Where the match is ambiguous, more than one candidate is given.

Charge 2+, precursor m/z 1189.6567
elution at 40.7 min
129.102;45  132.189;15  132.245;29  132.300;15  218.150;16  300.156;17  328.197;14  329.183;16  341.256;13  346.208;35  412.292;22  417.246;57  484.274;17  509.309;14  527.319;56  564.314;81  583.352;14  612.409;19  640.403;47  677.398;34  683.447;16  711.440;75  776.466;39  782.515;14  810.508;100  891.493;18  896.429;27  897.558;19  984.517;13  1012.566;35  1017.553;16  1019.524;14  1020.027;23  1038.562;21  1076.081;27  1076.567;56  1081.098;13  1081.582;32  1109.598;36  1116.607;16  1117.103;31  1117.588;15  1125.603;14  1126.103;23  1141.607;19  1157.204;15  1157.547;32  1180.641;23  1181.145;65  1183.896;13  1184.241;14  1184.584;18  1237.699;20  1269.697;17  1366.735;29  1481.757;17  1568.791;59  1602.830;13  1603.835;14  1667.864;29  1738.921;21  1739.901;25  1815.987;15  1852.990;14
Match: KVLADLAVSDEKAFDVIFAQAK
Match probability: 99%
Other contenders: none
Monoisotopic mass: 2377.2893 Da
Precursor mass error: +4.0 ppm
Cleavages seen: 20 of 21
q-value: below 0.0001
Annotated peaks: 129.10 [y(1)-H2O+] | 218.15 [y(2)+] | 300.16 [int(LAD)] | 328.20 [y(3)-H2O+] | 329.18 [y(3)-NH3+] | 341.26 [b(3)+] | 346.21 [y(3)+] | 412.29 [b(4)+] | 417.25 [y(4)+] | 509.31 [b(5)-H2O+] | 527.32 [b(5)+] | 564.31 [y(5)+] | 612.41 [a(6)+] | 640.40 [b(6)+] | 677.40 [y(6)+] | 683.45 [a(7)+] | 711.44 [b(7)+] | 776.47 [y(7)+] | 782.52 [a(8)+] | 810.51 [b(8)+] | 891.49 [y(8)+] | 1012.57 [b(10)+] | 1019.52 [y(19)++] | 1020.03 [y(19)++ iso1] | 1038.56 [y(9)+] | 1109.60 [y(10)+] | 1116.61 [b(21)++] | 1117.10 [b(21)++ iso1] | 1125.60 [y(21)++] | 1126.10 [y(21)++ iso1] | 1141.61 [b(11)+] | 1180.64 [precursor-H2O++] | 1181.15 [precursor-NH3++] | 1237.70 [y(11)+] | 1269.70 [b(12)+] | 1366.74 [y(12)+] | 1481.76 [y(13)+] | 1568.79 [y(14)+] | 1602.83 [b(15)+] | 1603.84 [b(15)+ iso1] | 1667.86 [y(15)+]

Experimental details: Species of origin: Akkermansia muciniphila ATCC BAA-835. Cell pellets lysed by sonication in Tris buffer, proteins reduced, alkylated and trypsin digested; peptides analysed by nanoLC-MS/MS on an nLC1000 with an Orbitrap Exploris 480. Sample details: strain: MucT (ATCC BAA-835); material: cells; medium: basal medium; treatment: vehicle control; time: 21 h. Digested with trypsin. Mass spectrometer: Orbitrap Exploris 480. Fragmentation method: HCD.